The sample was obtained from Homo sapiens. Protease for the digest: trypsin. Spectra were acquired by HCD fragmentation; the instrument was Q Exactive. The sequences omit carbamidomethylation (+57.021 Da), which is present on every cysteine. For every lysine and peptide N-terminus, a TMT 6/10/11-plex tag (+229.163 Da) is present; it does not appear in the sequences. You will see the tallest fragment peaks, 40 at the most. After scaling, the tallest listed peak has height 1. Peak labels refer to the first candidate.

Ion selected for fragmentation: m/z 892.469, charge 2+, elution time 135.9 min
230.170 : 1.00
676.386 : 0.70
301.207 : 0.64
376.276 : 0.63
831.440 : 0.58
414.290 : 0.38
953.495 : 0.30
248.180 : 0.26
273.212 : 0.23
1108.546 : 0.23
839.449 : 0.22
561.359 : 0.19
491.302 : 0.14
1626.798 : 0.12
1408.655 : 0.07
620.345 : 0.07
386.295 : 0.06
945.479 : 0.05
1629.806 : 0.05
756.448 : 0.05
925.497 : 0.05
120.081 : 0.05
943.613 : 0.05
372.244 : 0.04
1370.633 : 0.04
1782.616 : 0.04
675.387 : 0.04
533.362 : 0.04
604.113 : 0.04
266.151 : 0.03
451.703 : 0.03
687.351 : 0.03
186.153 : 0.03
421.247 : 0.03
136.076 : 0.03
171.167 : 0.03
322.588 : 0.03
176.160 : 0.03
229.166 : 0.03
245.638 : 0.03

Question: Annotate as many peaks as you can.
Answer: 230.170 is cleaved tag, 676.386 is b4+, 301.207 is b1+, 376.276 is y1+, 831.440 is y5+, 414.290 is b2+, 953.495 is b6+, 273.212 is a1+, 1108.546 is y7+, 839.449 is b5+, 561.359 is b3+, 491.302 is y2+, 1408.655 is b10+, 620.345 is y3+, 386.295 is a2+, 945.479 is y6+, 925.497 is a6+, 120.081 is F immonium, 1370.633 is y9+, 533.362 is a3+, 136.076 is Y immonium

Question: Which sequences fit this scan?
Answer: ALFDYNPNEDK
Chance of being right: 99%
Alternatives: none

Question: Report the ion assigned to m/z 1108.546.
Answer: It is y7+ at m/z 1108.546: the last 7 residues (YNPNEDK), charge 1+.